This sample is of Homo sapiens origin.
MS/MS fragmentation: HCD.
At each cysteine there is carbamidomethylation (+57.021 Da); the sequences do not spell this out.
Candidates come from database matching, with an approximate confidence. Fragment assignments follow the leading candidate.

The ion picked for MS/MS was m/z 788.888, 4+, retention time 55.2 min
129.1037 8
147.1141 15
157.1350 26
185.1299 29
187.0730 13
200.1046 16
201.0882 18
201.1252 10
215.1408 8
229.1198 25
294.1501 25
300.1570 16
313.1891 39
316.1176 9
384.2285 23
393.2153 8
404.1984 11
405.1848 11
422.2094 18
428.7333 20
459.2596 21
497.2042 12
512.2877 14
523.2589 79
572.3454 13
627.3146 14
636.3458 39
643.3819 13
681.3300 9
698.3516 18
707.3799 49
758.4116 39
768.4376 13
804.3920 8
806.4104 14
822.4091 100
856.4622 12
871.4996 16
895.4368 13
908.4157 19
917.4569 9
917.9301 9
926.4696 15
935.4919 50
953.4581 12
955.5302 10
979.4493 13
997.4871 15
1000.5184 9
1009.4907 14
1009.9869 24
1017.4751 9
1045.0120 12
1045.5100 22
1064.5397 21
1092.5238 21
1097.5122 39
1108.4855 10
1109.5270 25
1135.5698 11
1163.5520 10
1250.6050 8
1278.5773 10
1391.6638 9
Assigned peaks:
mz,ion
129.10,y1-H2O
147.11,y1
157.14,internal AL-CO
185.13,internal AL
187.07,internal DA
201.09,internal AE
201.13,internal LD-CO
215.14,internal LT
229.12,internal LD
294.15,y2
300.16,internal LDA
316.12,internal DAE
404.20,y3-H2O
405.18,y3-NH3
422.21,y3
459.26,y4-CH4SO
523.26,y4
572.35,y5-CH4SO
636.35,y5
643.38,y6-CH4SO
707.38,y6
758.41,y7-CH4SO
804.39,y7-H2O
822.41,y7
871.50,y8-CH4SO
895.44,b14++
917.93,y16-H2O++
926.47,b7-H2O
935.49,y8
1009.49,b16++
1009.99,b16++ iso1
1045.01,b17++
1045.51,b17++ iso1
1064.54,y9
1109.53,b18++
1135.57,y10
1250.61,y11
Sequence: VNRWKEMLDKCLTDLDAEIDALTQM(ox)K, 0.90
PTMs: oxidation on M25 | Elemental formula: C134H222N36O45S3 | Bonds covered: 12 of 25 | Protein match: Tektin-2 (TEKT2, Q9UIF3)